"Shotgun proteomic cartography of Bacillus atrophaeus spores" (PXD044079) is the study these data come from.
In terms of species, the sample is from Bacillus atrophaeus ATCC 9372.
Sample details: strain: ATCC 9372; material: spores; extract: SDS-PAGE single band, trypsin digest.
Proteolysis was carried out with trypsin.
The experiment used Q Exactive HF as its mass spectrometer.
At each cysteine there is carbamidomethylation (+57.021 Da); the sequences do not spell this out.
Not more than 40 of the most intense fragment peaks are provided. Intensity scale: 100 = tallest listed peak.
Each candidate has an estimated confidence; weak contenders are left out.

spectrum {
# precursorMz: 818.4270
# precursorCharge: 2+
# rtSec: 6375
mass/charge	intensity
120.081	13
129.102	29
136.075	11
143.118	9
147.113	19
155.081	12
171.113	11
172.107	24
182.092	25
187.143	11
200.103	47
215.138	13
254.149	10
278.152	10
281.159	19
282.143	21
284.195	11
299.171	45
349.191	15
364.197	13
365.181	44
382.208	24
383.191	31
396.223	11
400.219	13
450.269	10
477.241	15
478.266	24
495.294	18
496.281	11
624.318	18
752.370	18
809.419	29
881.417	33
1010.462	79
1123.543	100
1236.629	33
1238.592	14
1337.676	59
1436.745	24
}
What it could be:
1. QAVTIIEEQFQAMK	99%
Modified residues: none | Calculated mass: 1634.8338 Da | Error: +3.5 ppm | Intensity explained: 82% | Source protein: Metalloprotease (BATR1942_06230, A0ABM5LWT2) | Position in protein: 330-343 | Organism: Bacillus atrophaeus | Observed mass: 1634.839 Da | Residues whose order the peaks leave open: Q1-A2, F10-Q11
Assignments: 120.08 (Imm-F), 129.10 (y1-H2O), 143.12 (AV-CO internal), 147.11 (y1), 171.11 (AV internal), 172.11 (a2), 182.09 (b2-H2O), 187.14 (TI-CO internal), 200.10 (b2), 215.14 (TI internal), 278.15 (y2), 281.16 (b3-H2O), 282.14 (b3-NH3), 299.17 (b3), 349.19 (y3), 382.21 (b4-H2O), 383.19 (b4-NH3), 400.22 (b4), 495.29 (b5-H2O), 496.28 (b5-NH3), 624.32 (y5), 752.37 (y6), 809.42 (precursor-H2O++), 881.42 (y7), 1010.46 (y8), 1123.54 (y9), 1236.63 (y10), 1337.68 (y11), 1436.75 (y12)